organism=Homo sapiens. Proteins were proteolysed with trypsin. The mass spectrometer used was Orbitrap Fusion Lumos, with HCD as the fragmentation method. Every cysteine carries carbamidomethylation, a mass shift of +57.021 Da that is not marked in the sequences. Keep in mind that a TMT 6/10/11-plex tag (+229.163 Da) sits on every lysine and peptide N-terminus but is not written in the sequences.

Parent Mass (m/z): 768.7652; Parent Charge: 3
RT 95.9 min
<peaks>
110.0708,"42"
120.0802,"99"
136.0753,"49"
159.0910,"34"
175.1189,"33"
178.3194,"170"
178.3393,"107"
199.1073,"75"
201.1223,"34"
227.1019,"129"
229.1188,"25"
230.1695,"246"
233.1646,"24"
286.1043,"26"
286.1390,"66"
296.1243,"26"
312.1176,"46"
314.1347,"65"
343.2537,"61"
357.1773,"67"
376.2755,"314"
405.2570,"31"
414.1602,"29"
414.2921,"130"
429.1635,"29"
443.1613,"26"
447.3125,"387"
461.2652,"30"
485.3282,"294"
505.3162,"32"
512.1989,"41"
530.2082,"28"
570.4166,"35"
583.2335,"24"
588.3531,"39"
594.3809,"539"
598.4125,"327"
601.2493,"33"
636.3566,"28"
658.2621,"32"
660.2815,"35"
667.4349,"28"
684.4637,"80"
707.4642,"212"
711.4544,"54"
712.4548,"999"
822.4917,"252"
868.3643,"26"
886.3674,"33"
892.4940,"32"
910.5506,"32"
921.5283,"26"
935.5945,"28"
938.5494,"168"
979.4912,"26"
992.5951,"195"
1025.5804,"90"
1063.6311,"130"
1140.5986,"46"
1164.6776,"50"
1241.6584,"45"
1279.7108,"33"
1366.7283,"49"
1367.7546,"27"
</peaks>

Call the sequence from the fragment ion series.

The precursor's neutral mass is 2303.274 Da, given m/z 768.7652 and charge 3+.

The y ladder begins at 19.018 (water plus a proton) and is read from the C-terminus:
y1 376.2755: +357.2577 = K(+229.16)
y2 447.3125: +71.0370 = A
y3 594.3809: +147.0684 = F
y4 707.4642: +113.0833 = L/I
y5 822.4917: +115.0275 = D
y7 992.5951: +170.1034 = tentatively A + V, or G + L/I, order unknown
y8 1063.6311: +71.0360 = A
y9 1164.6776: +101.0465 = T
y10 1279.7108: +115.0332 = maybe D
y11 1366.7283: +87.0175 = S
From the last y ion to the intact peptide (MH+): 937.55 = a stretch that the mass alone does not identify

b ions: N-terminus first, starting mass one proton (1.007):
b1 343.2537: +342.2464 = L/I with the terminal +229.16
b2 414.2921: +71.0384 = A
b3 485.3282: +71.0361 = A
b4 598.4125: +113.0843 = L/I
b5 712.4548: +114.0423 = N
b7 938.5494: +226.0946 = tentatively E + P, order unknown
b8 1025.5804: +87.0310 = S
b9 1140.5986: +115.0182 = maybe D
b10 1241.6584: +101.0598 = T

That gives LAALN(226.0946 Da)S(115.0182 Da)TA(170.1034 Da)DLFAK; these steps do not settle the rest. L = Leu or Ile.

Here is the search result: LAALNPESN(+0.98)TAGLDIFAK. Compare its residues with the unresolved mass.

226.0946 = PE (calculated 226.095)
115.0182 = N(+0.98) (calculated 115.027)
170.1034 = GL (calculated 170.106)
Peptide mass: 2303.278 Da (calculated).

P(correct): 0.99
Peaks accounted for: b5 = 712.45; y3 = 594.38; y2 = 447.31; b4 = 598.41; y1 = 376.28; b3 = 485.33; y5 = 822.49; intact tag = 230.17; y4 = 707.46; y7 = 992.60; b7 = 938.55; b2 = 414.29; y8 = 1063.63; int(PE) = 227.10; F immonium = 120.08; b8 = 1025.58; a5 = 684.46; int(PE-CO) = 199.11; int(AGLD) = 357.18; int(GLD) = 286.14; int(PES) = 314.13; b1 = 343.25; y9 = 1164.68; y11 = 1366.73; b9 = 1140.60; b10 = 1241.66; a4 = 570.42; int(LD-CO) = 201.12; y10 = 1279.71; int(PESN(+0.98)TA) = 601.25; a7 = 910.55; int(PESN(+0.98)) = 429.16; int(PESN(+0.98)T) = 530.21; int(PES-H2O) = 296.12; b7-NH3 = 921.53; int(LD) = 229.12